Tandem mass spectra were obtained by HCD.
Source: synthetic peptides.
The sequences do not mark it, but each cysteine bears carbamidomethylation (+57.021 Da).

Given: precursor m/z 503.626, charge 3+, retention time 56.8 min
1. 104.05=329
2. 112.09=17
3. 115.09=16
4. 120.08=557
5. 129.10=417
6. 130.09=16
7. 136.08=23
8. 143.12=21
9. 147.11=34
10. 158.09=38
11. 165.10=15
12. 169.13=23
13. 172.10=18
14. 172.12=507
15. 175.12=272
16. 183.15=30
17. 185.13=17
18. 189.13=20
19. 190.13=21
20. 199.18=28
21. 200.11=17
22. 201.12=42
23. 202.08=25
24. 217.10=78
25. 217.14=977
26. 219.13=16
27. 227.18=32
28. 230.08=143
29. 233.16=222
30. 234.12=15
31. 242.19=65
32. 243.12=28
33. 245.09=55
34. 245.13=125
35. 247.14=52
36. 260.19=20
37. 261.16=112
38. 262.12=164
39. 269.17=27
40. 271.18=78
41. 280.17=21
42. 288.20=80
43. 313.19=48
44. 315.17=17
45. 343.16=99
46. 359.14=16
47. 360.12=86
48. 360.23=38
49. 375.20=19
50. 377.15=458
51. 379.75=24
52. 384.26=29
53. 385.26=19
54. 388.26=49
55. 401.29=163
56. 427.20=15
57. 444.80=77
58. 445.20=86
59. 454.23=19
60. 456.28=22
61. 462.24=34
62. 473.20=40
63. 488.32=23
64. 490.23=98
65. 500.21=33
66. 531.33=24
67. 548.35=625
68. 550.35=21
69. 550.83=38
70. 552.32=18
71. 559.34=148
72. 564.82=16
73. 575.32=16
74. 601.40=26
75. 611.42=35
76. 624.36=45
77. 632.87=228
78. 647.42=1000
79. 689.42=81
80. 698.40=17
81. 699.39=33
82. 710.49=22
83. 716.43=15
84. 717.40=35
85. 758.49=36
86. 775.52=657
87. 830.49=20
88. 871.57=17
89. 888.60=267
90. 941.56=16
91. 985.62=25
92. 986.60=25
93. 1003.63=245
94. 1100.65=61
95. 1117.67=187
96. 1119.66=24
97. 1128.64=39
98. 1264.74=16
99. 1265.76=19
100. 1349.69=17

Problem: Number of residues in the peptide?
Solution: Number of residues: 12.

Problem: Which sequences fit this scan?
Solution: MLFNDLKVFLLR
Estimated confidence: 0.99

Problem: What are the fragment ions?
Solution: 175.12 [y(1)], 288.20 [y(2)], 401.29 [y(3)], 548.35 [y(4)], 647.42 [y(5)], 775.52 [y(6)], 388.26 [y(6)(2+)], 888.60 [y(7)], 444.80 [y(7)(2+)], 1003.63 [y(8)], 1117.67 [y(9)], 559.34 [y(9)(2+)], 1264.74 [y(10)], 632.87 [y(10)(2+)], 689.42 [y(11)(2+)], 245.13 [b(2)], 158.09 [y(1)-17], 271.18 [y(2)-17], 384.26 [y(3)-17], 531.33 [y(4)-17], 758.49 [y(6)-17], 379.75 [y(6)-17(2+)], 871.57 [y(7)-17], 985.62 [y(8)-18], 986.60 [y(8)-17], 1100.65 [y(9)-17], 550.83 [y(9)-17(2+)], 624.36 [y(10)-17(2+)], 217.14 [a(2)], 199.18 [internal-LL-28], 202.08 [internal-ND-28], 227.18 [internal-LL], 230.08 [internal-ND], 233.16 [internal-LF-28], 234.12 [internal-FN-28], 242.19 [internal-LK], 247.14 [internal-VF], 261.16 [internal-LF], 262.12 [internal-FN], 343.16 [internal-NDL], 360.23 [internal-VFL], 375.20 [internal-LFN], 377.15 [internal-FND], 456.28 [internal-DLKV], 488.32 [internal-LKVF], 490.23 [internal-LFND], 104.05 [Imm-M], 112.09 [Imm-R-17], 120.08 [Imm-F]

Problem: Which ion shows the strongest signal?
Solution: The identity of the m/z 647.42 peak is y(5): the last 5 residues (VFLLR), charge 1+.